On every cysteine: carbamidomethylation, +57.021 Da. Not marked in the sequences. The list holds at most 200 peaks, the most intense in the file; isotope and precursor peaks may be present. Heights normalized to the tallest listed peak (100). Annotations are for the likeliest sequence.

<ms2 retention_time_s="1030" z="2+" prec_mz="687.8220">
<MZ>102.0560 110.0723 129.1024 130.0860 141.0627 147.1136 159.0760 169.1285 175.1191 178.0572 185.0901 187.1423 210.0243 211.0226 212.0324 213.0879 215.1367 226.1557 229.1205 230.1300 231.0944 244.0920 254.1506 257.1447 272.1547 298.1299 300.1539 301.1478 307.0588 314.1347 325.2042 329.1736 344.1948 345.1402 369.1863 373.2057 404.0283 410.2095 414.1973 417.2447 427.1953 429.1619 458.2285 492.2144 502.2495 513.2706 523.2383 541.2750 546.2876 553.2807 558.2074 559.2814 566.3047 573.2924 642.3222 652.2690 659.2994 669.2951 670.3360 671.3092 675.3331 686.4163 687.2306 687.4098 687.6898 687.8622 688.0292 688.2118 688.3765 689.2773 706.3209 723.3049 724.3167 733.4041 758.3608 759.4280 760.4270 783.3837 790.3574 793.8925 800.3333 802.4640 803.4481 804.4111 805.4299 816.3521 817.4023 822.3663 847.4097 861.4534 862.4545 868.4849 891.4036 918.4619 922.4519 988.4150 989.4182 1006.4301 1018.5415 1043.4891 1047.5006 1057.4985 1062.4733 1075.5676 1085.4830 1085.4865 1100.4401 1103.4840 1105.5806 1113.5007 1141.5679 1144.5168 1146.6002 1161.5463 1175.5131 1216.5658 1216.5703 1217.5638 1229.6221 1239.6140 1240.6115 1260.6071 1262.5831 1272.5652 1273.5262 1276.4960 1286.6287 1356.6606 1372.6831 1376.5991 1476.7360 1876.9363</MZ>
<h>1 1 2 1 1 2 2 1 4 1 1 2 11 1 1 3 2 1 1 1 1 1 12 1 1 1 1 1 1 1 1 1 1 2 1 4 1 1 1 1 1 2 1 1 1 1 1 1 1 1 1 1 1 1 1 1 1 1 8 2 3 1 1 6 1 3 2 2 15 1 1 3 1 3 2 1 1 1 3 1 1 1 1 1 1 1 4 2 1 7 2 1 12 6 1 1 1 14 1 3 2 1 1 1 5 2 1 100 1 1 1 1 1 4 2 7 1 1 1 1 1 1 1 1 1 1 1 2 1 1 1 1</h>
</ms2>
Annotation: 102.0560 immonium E, 159.0760 b2, 175.1191 y1, 185.0901 PD-CO internal, 187.1423 TL-CO internal, 213.0879 PD internal, 215.1367 TL internal, 254.1506 b3-H2O, 314.1347 PDT internal, 417.2447 y3, 429.1619 PDTD internal, 546.2876 y4, 558.2074 PDTDE internal, 675.3331 y5, 790.3574 y6, 891.4036 y7, 988.4150 y8-H2O, 989.4182 y8-H2O iso1, 1006.4301 y8, 1085.4830 y9-H2O, 1103.4840 y9, 1216.5658 y10, 1217.5638 y10 iso1
ID: GTLPDTDEEIER (0.99)
Elemental formula: C56H91N15O25; Theoretical neutral mass: 1373.6311 Da; Explained intensity: 51%; Cleavages seen: 9 of 11; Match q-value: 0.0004; Protein's organism: Bacillus thuringiensis; Observed mass: 1373.629 Da

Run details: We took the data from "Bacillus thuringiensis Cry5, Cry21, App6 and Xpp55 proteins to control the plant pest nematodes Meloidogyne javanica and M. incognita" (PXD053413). The sample was sourced from Bacillus thuringiensis. The study tested the toxicity of Bacillus thuringiensis crystal proteins (Cry5, Cry21, App6, Xpp55) against the root-knot nematodes Meloidogyne javanica and M. incognita, in vitro and in planta with wild Bt strains. A single proteomic run was acquired, probably to identify the crystal proteins of a Bt strain. enzyme=trypsin. The spectra were recorded on TripleTOF 6600.